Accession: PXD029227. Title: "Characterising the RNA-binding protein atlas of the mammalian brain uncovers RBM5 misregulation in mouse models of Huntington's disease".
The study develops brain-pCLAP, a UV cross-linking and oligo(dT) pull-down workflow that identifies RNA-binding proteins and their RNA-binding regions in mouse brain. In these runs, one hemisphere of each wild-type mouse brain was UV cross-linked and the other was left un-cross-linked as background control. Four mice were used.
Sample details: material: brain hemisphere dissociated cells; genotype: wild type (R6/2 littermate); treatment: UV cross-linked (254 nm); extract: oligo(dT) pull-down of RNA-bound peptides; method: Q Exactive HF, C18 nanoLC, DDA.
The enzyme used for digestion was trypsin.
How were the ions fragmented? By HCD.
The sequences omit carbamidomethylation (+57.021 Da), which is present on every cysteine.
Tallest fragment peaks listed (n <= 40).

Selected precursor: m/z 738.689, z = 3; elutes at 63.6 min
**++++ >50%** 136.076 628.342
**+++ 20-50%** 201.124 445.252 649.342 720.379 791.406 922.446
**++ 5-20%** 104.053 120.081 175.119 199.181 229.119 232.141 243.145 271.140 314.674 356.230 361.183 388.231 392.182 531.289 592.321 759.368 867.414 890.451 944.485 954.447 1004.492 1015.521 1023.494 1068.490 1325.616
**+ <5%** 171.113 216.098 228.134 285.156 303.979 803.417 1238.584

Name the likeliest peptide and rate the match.
IGGGVGFGGLEAMNSM[Oxidation]AGFGGVGR
P(correct): 99%
Other candidates: n/a

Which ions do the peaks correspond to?
175.12 y1 +R; 232.14 y2 +G; 388.23 y4 +GV; 445.25 y5 +G; 592.32 y6 +F; 649.34 y7 +G; 720.38 y8 +A; 867.41 y9 +M[Oxidation]; 954.45 y10 +S; 1068.49 y11 +N; 171.11 b2 +IG; 228.13 b3 +G; 285.16 b4 +G; 944.49 b11; 1015.52 b12 +A; 803.42 y9-CH4SO; 890.45 y10-CH4SO; 1004.49 y11-CH4SO; 271.14 int GGGV; 104.05 imm. M; 120.08 imm. F

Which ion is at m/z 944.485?
The ion observed at m/z 944.485 is b11. It represents the first 11 residues (IGGGVGFGGLE), charge 1+.

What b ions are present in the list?
b2, b3, b4, b11 and b12.